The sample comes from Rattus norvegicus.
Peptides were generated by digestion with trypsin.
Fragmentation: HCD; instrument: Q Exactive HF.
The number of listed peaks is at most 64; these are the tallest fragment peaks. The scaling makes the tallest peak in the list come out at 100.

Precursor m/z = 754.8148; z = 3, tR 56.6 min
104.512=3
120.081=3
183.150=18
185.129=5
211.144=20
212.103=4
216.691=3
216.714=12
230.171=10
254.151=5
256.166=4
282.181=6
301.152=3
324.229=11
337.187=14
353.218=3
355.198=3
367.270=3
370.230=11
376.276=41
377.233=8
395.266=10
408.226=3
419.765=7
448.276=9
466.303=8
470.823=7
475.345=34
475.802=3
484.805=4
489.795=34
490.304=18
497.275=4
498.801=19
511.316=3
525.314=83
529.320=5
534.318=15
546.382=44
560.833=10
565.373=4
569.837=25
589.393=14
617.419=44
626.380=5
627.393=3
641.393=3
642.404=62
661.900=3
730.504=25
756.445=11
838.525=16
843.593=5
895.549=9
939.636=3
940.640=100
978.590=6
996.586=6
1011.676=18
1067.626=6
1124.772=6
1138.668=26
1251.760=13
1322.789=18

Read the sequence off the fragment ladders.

For the precursor at m/z 754.8148 in charge state 3+, the neutral mass is 2261.423 Da.

y series, C-terminal end first, starting from the mass of water plus a proton (19.018):
y1 376.276: +357.258 = K(+229.16)
y2 475.345: +99.069 = V
y3 546.382: +71.037 = A
y4 617.419: +71.037 = A
y5 730.504: +113.085 = L/I
y6 843.593: +113.089 = L/I
y7 940.640: +97.047 = P
y8 1011.676: +71.036 = A
y9 1124.772: +113.096 = L/I
MH+ minus the last y ion: 1137.66 = a gap that this step does not resolve

b series, reading in from the N-terminus, initial value a proton (1.007):
b? 529.320: +528.313 = a gap, perhaps L/I + W, after taking off the terminal +229.16
b? 642.404: +113.084 = L/I
b? 838.525: +196.121 = a gap, perhaps P + V
b? 895.549: +57.024 = G
b? 996.586: +101.037 = T
b? 1067.626: +71.040 = A
b? 1138.668: +71.042 = A
b? 1251.760: +113.092 = L/I
b? 1322.789: +71.029 = A

That gives {528.313}L{196.121}GTAALAPLLAAVK(tmt); these steps do not settle the rest. L = Leu or Ile.

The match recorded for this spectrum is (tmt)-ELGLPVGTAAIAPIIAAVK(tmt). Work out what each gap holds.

528.313 = (tmt)-ELG (calculated 528.311)
196.121 = PV (calculated 196.121)
Total: 2261.413 Da calculated, 2261.423 Da from the precursor.

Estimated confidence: 99%
Labelled peaks: y1 +K(tmt) at 376.28, y2 +V at 475.35, y3 +A at 546.38, y4 +A at 617.42, y5 +I at 730.50, y6 +I at 843.59, y7 +P at 940.64, y7^2 at 470.82, y8 +A at 1011.68, y9 +I at 1124.77, b3 +(tmt)-ELG at 529.32, b4 +L at 642.40, b6 +PV at 838.53, b7 +G at 895.55, b8 +T at 996.59, b9 +A at 1067.63, b10 +A at 1138.67, b11 +I at 1251.76, b12 +A at 1322.79, b8-H2O at 978.59, internal LP-CO at 183.15, internal AI at 185.13, internal LP at 211.14, internal PVG at 254.15, internal AAI at 256.17, internal IAP at 282.18, internal GTAA at 301.15, internal PII at 324.23, internal AIAP at 353.22, internal PVGT at 355.20, internal IAPI at 395.27, internal PIIAA at 466.30, internal PVGTAA at 497.28, internal PIIAAV at 565.37, tag ion at 230.17